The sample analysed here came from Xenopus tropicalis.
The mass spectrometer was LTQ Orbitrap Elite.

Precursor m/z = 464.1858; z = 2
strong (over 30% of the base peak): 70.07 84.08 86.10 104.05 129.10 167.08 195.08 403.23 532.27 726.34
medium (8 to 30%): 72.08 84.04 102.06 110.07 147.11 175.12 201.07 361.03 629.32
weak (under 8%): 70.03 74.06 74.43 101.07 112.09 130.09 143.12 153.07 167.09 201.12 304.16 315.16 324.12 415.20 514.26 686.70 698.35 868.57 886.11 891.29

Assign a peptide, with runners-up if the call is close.
MS(ph)PEVER [very high, 99%]

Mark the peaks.
immonium M 104.05, immonium P 70.07, y4 532.27, y3 403.23, y5 629.32, y1 175.12, immonium E 102.06, b2-H3PO4 201.07, immonium V 72.08, immonium E-H2O 84.04, y4-H2O 514.26, y5(2+) 315.16, y2 304.16, p-H3PO4(2+) 415.20, y6-H3PO4 698.35, immonium R-NH3 112.09

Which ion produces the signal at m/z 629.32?
m/z 629.32: y5, the last 5 residues (PEVER), charge 1+.